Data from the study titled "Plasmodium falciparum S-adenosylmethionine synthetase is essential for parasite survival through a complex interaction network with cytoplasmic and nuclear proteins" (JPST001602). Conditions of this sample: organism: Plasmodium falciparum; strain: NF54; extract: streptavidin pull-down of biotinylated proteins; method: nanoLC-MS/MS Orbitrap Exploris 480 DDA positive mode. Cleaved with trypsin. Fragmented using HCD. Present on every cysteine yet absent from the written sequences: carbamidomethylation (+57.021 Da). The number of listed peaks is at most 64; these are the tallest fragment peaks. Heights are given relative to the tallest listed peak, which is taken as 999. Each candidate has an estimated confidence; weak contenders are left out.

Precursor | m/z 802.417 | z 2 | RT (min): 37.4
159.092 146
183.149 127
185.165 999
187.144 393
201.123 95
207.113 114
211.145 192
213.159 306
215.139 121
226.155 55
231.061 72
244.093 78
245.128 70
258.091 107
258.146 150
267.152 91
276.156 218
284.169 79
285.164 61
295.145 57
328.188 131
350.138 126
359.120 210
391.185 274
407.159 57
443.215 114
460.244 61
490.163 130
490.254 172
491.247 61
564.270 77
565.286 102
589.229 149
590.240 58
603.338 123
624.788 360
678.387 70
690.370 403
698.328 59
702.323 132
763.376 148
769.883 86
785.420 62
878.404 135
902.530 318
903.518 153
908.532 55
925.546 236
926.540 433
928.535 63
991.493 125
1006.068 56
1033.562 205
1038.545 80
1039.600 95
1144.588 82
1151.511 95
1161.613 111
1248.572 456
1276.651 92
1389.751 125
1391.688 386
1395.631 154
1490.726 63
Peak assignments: {"276.156": "y2+ +EK", "391.185": "y3+ +D", "490.254": "y4+ +V", "603.338": "y5+ +L", "690.370": "y6+ +S", "902.530": "y8+ +VL", "1033.562": "y9+ +M", "1161.613": "y10+ +Q", "1276.651": "y11+ +D", "1391.688": "y12+ +D", "1490.726": "y13+ +V", "213.159": "b2+ +LV", "328.188": "b3+ +D", "443.215": "b4+ +D", "702.323": "b6+ +QM", "258.146": "y2-H2O+", "1144.588": "y10-NH3+", "185.165": "a2+", "201.123": "int LS", "231.061": "int DD", "244.093": "int DQ", "359.120": "int DDQ", "490.163": "int DDQM"}
Proposed peptide: LVDDQMVLSLVDEK
Est. probability: 0.99
Modified residues: none; Formula: C69H118N16O25S; Intensity explained: 48%; Cleavages seen: 11 of 13; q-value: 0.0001; Neutral mass: 1602.819 Da